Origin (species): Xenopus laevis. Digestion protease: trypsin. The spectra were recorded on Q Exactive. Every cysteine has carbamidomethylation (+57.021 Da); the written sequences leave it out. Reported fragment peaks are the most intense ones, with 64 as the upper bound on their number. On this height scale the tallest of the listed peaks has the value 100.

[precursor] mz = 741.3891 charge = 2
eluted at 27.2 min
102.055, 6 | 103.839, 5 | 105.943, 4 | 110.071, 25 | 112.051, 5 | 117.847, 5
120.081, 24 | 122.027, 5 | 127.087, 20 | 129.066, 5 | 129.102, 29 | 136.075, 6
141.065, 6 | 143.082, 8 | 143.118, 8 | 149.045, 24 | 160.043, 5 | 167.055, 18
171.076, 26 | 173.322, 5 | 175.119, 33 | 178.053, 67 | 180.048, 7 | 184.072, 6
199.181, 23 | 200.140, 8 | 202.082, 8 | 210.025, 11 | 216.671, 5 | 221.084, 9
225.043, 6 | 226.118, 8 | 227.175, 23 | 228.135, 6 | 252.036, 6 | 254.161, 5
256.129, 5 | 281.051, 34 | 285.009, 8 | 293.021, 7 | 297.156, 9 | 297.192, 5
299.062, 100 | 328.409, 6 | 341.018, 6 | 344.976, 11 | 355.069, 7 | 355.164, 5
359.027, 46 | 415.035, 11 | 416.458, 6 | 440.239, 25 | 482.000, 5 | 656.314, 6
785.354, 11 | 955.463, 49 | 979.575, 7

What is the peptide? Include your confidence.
{"ILNSVGIETDQHR": "confident"}

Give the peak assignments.
102.06 imm(E) | 110.07 imm(H) | 175.12 y1 | 199.18 a2 | 227.18 b2 | 440.24 y3 | 656.31 y5 | 785.35 y6 | 955.46 y8

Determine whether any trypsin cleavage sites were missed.
None.

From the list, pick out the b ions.
b2.

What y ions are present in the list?
y1, y3, y5, y6 and y8.